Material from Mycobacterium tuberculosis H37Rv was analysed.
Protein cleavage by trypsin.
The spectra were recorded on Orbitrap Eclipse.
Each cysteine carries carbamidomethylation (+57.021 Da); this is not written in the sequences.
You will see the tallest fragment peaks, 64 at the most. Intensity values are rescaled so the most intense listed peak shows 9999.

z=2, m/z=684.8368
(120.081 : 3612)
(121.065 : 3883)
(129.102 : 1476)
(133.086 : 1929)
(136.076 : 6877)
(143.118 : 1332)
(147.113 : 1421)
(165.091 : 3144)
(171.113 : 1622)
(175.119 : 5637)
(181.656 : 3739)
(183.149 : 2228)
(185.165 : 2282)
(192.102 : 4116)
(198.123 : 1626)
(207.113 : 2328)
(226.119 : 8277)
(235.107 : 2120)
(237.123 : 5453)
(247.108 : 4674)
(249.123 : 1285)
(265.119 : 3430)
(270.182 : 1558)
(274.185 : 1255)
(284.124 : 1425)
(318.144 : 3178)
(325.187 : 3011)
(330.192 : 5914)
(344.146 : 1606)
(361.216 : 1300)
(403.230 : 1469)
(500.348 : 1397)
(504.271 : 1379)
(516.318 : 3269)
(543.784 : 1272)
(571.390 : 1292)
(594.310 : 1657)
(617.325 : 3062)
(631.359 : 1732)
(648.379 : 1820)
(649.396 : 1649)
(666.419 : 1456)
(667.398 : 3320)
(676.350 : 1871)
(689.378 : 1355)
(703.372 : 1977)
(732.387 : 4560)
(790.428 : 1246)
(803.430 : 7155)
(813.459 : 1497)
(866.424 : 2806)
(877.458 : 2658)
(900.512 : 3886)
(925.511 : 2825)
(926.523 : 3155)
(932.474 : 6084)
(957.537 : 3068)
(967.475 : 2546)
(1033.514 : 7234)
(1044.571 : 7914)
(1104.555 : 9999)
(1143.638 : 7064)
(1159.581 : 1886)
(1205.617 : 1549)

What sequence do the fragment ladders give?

Since the precursor at m/z 684.8368 has charge 2+, its neutral mass is 1367.659 Da.

y-ion series, C-terminus onward, starting at 19.018 (water plus a proton):
y1 175.119: +156.101 = R
y3 403.230: +228.111 = perhaps D + L/I, or E + V, or M + P (order unknown)
y4 516.318: +113.088 = L/I
y6 732.387: +216.069 = perhaps D + T, or E + S (order unknown)
y7 803.430: +71.043 = A
y8 932.474: +129.044 = E
y9 1033.514: +101.040 = T
y10 1104.555: +71.041 = A
y11 1205.617: +101.062 = T
MH+ exceeds the last y ion by 163.05, corresponding to Y

Putting the steps together: YTATEA[gap 216.069]L[gap 228.111]R. This is not a full sequence. Read L as L or I.

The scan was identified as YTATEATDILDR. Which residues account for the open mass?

TD weighs 216.075, for the gap of 216.069.
LD weighs 228.111, for the gap of 228.111.
Peptide mass: 1367.657 Da (calculated).

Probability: 99%
Fragment matches: [(136.076, "Y immonium"), (175.119, "y1"), (237.123, "a2"), (247.108, "b2-H2O"), (265.119, "b2"), (318.144, "b3-H2O"), (403.230, "y3"), (516.318, "y4"), (543.784, "y10-H2O^2+"), (594.310, "y11-H2O^2+"), (732.387, "y6"), (803.430, "y7"), (932.474, "y8"), (1033.514, "y9"), (1104.555, "y10"), (1205.617, "y11")]